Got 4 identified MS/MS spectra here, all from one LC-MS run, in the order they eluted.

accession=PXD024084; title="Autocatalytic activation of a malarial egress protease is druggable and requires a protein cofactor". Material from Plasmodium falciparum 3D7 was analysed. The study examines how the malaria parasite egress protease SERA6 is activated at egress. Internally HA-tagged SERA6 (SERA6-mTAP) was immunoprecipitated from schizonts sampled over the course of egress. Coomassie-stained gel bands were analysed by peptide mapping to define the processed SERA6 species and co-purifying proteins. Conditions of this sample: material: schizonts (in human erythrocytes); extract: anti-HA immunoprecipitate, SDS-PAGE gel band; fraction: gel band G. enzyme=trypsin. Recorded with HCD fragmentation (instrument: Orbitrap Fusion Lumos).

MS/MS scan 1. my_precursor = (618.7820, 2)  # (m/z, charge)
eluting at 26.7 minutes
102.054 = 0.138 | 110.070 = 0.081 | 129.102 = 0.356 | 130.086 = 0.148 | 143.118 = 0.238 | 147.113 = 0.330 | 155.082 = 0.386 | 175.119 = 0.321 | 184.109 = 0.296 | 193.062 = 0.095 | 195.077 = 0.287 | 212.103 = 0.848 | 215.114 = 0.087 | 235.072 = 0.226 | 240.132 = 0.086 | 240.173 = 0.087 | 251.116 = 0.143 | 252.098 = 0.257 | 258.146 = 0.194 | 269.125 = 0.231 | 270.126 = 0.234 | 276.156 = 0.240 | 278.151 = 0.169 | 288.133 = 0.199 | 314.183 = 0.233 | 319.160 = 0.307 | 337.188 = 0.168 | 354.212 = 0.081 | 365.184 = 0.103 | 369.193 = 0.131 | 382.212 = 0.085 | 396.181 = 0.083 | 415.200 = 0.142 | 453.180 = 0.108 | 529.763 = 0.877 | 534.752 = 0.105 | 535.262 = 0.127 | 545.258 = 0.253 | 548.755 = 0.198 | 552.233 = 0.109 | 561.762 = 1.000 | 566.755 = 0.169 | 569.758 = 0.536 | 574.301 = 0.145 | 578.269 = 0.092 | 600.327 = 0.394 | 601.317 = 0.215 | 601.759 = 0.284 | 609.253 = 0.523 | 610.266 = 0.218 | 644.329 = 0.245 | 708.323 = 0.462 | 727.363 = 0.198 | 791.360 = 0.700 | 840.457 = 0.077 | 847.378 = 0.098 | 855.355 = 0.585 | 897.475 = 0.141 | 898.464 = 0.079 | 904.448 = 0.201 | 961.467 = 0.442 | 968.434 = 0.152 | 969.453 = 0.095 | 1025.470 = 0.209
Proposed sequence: NPGIM[Oxidation]VGM[Oxidation]EEK
Est. probability: 99%
Formula: C50H85N13O19S2
From protein: Actin-1 (ACT1, Q8I4X0)
Position in protein: 41-51
Protein's organism: Plasmodium falciparum
Peak labels: 102.05 Imm-E; 129.10 y1-H2O; 130.09 y1-NH3; 147.11 y1; 155.08 int. PG; 184.11 a2; 195.08 b2-NH3; 212.10 b2; 251.12 b3-H2O; 252.10 b3-NH3; 258.15 y2-H2O; 269.13 b3; 276.16 y2; 354.21 a4; 365.18 b4-NH3; 382.21 b4; 415.20 int. PGIM[Oxidation]; 529.76 y10-CH4SO++; 545.26 y5-CH4SO; 552.23 y4; 561.76 y10++; 609.25 y5; 610.27 p-NH3++; 644.33 y6-CH4SO; 708.32 y6; 791.36 y7-CH4SO; 855.36 y7; 904.45 y8-CH4SO; 961.47 y9-CH4SO; 968.43 y8; 1025.47 y9

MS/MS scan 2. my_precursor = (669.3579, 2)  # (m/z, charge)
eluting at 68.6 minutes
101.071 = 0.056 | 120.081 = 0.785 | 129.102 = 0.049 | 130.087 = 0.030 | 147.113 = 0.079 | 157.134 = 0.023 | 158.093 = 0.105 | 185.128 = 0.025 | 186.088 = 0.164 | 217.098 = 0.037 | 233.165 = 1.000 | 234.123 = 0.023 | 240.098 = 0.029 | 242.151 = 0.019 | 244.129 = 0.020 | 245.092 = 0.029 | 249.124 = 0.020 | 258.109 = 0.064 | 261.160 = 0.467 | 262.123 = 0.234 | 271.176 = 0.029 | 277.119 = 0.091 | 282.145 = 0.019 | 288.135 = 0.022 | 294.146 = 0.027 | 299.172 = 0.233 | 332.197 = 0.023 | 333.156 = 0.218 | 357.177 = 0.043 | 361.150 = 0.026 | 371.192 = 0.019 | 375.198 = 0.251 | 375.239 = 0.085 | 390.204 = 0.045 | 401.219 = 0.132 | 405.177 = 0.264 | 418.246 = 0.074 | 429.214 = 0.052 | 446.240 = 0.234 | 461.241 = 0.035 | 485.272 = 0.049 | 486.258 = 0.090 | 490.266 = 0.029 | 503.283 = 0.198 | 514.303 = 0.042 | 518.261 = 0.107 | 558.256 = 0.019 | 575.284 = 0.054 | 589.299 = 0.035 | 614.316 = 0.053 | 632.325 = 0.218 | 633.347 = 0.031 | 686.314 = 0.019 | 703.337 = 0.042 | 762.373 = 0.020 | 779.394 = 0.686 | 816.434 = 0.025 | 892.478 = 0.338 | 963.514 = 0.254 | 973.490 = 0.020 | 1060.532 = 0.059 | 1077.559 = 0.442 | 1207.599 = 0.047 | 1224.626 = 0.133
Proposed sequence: IFNAIFEQIDK
Est. probability: 99%
Formula: C63H96N14O18
From protein: Merozoite surface protein MSA180 (PF3D7_1014100, Q8IJQ4)
Position in protein: 299-309
Protein's organism: Plasmodium falciparum
Peak labels: 101.07 Imm-Q; 120.08 Imm-F; 129.10 y1-H2O; 130.09 y1-NH3; 147.11 y1; 157.13 int. AI-CO; 158.09 int. NA-CO; 185.13 int. AI; 186.09 int. NA; 233.17 a2; 240.10 int. EQ-H2O; 242.15 int. QI; 244.13 y2-H2O; 249.12 int. FE-CO; 258.11 int. EQ; 261.16 b2; 277.12 int. FE; 299.17 int. NAI; 332.20 int. AIF; 333.16 int. FNA; 357.18 int. QID; 371.19 int. EQI; 390.20 y6++; 405.18 int. FEQ; 418.25 a4; 429.21 b4-NH3; 446.24 b4; 461.24 int. AIFE; 485.27 y4-H2O; 486.26 y4-NH3; 503.28 y4; 518.26 int. IFEQ; 614.32 y5-H2O; 632.33 y5; 762.37 y6-NH3; 779.39 y6; 892.48 y7; 963.51 y8; 1060.53 y9-NH3; 1077.56 y9; 1207.60 y10-NH3; 1224.63 y10

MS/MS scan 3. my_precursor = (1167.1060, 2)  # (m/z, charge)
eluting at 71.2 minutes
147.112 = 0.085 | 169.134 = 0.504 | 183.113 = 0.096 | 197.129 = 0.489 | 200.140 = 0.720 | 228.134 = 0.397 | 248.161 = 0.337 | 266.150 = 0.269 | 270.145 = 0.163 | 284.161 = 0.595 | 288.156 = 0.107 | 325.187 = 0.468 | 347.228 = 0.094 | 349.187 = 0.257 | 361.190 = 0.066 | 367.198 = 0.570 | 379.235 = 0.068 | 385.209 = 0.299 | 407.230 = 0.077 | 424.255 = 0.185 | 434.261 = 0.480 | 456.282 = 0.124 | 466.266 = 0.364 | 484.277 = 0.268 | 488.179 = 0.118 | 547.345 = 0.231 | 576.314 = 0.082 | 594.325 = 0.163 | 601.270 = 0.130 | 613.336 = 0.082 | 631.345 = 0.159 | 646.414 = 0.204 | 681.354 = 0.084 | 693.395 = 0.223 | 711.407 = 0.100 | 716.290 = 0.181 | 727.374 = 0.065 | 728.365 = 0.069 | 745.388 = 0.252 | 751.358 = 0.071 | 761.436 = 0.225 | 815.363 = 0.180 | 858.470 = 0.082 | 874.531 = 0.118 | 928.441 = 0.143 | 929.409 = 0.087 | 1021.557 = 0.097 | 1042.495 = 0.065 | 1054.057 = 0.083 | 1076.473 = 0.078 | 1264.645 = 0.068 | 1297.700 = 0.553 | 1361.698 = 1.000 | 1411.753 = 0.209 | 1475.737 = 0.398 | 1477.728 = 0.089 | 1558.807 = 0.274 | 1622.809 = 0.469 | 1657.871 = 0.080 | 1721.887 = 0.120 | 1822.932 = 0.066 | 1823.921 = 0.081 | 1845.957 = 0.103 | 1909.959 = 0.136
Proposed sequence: NLPVSTVFNPNEM[Oxidation]IDVISVTK
Est. probability: 99%
Formula: C103H169N25O34S
From protein: 60S ribosomal protein L3 (PF3D7_1027800, Q8IJC6)
Position in protein: 199-219
Protein's organism: Plasmodium falciparum
Peak labels: 147.11 y1; 169.13 int. PV-CO; 197.13 int. PV; 200.14 a2; 228.13 b2; 248.16 y2; 266.15 int. PVS-H2O; 270.15 int. VST-H2O; 284.16 int. PVS; 288.16 int. VST; 325.19 b3; 347.23 y3; 361.19 int. VFN; 385.21 int. PVST; 407.23 b4-NH3; 424.26 b4; 434.26 y4; 484.28 int. PVSTV; 488.18 int. PNEM[Oxidation]; 547.35 y5; 594.33 b6-H2O; 601.27 int. PNEM[Oxidation]I; 631.35 int. PVSTVF; 646.41 y6; 681.35 y12++; 693.40 b7-H2O; 711.41 b7; 716.29 int. PNEM[Oxidation]ID; 761.44 y7; 858.47 b8; 874.53 y8; 1021.56 y9; 1264.65 y11; 1297.70 y12-CH4SO; 1361.70 y12; 1475.74 y13; 1558.81 y14-CH4SO; 1622.81 y14; 1657.87 y15-CH4SO; 1721.89 y15; 1822.93 y16; 1823.92 y16 iso1; 1845.96 y17-CH4SO; 1909.96 y17

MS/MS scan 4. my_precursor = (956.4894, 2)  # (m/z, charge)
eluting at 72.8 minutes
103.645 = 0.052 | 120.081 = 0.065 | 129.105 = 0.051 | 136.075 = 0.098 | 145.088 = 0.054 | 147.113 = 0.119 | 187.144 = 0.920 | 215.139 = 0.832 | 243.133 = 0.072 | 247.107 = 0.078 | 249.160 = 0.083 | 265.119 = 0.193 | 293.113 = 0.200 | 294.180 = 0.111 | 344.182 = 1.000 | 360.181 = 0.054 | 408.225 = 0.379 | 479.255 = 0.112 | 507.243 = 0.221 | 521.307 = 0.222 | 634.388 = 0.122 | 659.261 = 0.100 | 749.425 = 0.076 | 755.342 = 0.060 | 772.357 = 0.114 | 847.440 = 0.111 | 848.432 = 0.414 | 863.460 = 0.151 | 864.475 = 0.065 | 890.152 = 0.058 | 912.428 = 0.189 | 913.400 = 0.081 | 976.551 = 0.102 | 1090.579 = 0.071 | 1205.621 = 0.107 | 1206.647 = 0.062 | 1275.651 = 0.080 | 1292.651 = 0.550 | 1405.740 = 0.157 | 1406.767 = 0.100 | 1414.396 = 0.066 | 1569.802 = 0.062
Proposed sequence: TLEYISDNLNDLINFK
Est. probability: 99%
Formula: C86H134N20O29
From protein: Merozoite surface protein MSA180 (PF3D7_1014100, Q8IJQ4)
Position in protein: 172-187
Protein's organism: Plasmodium falciparum
Peak labels: 120.08 Imm-F; 136.08 Imm-Y; 147.11 y1; 187.14 a2; 215.14 b2; 243.13 int. LE; 265.12 int. EY-CO; 293.11 int. EY; 294.18 y2; 344.18 b3; 408.23 y3; 507.24 b4; 521.31 y4; 634.39 y5; 749.43 y6; 863.46 y7; 976.55 y8; 1090.58 y9; 1205.62 y10; 1292.65 y11; 1405.74 y12